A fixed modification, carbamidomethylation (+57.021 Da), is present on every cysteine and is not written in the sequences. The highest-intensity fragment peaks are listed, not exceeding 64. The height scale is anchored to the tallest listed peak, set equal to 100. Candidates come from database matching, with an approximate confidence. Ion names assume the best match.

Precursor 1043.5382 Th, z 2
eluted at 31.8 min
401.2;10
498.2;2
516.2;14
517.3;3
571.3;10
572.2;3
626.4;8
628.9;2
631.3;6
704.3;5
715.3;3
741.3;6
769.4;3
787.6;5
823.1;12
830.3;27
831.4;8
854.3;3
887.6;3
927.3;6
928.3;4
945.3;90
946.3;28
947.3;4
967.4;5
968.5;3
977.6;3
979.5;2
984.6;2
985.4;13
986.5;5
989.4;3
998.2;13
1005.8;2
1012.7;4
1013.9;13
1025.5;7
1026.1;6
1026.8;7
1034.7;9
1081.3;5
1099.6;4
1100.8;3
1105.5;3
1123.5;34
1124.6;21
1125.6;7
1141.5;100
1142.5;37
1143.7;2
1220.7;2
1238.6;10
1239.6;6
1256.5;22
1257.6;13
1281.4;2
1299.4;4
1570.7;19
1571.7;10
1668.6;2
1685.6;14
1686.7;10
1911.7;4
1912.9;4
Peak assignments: 401.2 = y3, 498.2 = y4-H2O, 516.2 = y4, 517.3 = y4 iso1, 571.3 = y9^2, 628.9 = y10^2, 631.3 = y5, 715.3 = b6, 769.4 = y6-H2O, 823.1 = y13^2, 830.3 = b7, 831.4 = b7 iso1, 887.6 = y14^2, 927.3 = b8-H2O, 945.3 = b8, 946.3 = b8 iso1, 979.5 = y16^2, 1025.5 = b9-NH3, 1034.7 = p-H2O^2, 1123.5 = y9-H2O, 1141.5 = y9, 1142.5 = y9 iso1, 1238.6 = y10-H2O, 1256.5 = y10, 1257.6 = y10 iso1, 1299.4 = b11, 1570.7 = b13, 1571.7 = b13 iso1, 1668.6 = b14-NH3, 1685.6 = b14, 1686.7 = b14 iso1, 1911.7 = b16, 1912.9 = b16 iso1
Match: KIAELCDDPKERDDILR
Chance of being right: 0.99
PTMs: only the fixed ones; Molecular formula: C87H148N26O31S; Theoretical neutral mass: 2085.0525 Da; Mass error: +4.5 ppm; Backbone bonds with an ion: 11 of 16; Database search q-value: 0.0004; Taxon: Homo sapiens

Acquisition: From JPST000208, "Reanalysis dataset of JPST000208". The analysed material came from Homo sapiens. The sample: material: cultured cells; health: colorectal cancer; mixed cell lines: SW480 (non-metastatic) and SW620 (metastatic). Digested with trypsin. For these measurements the instrument was LTQ Orbitrap Velos. Fragments were measured at unit resolution, so match them within 0.5 m/z.